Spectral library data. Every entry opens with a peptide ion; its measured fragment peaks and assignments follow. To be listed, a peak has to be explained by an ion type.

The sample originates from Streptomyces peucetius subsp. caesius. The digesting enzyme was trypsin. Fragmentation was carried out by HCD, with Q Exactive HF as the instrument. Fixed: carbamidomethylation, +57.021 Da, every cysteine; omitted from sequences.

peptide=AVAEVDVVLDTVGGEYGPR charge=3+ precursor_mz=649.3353
- 136.076:0.19 "Imm-Y"
- 143.118:0.39 "a2"
- 171.113:0.30 "b2"
- 173.128:0.11 "TV-CO internal"
- 175.119:0.24 "y1"
- 201.087:0.13 "AE internal"
- 201.124:0.09 "TV internal"
- 217.084:0.07 "DT internal"
- 229.118:0.12 "EV internal"
- 242.150:0.19 "b3"
- 255.144:0.10 "y2-NH3"
- 272.172:0.12 "y2"
- 300.156:0.08 "VAE internal"
- 314.171:0.13 "VDV internal"
- 329.193:0.12 "y3"
- 371.192:0.11 "b4"
- 415.180:0.12 "AEVD internal"
- 475.234:0.10 "y4-NH3"
- 492.257:0.21 "y4"
- 585.288:0.11 "b6"
- 621.299:0.07 "y5"
- 678.319:0.16 "y6"
- 684.357:0.20 "b7"
- 735.342:1.00 "y7"
- 783.424:0.09 "b8"
- 834.408:0.17 "y8"
- 935.461:0.11 "y9"
- 1050.479:0.11 "y10"
- 1163.559:0.13 "y11"
Match probability: 99%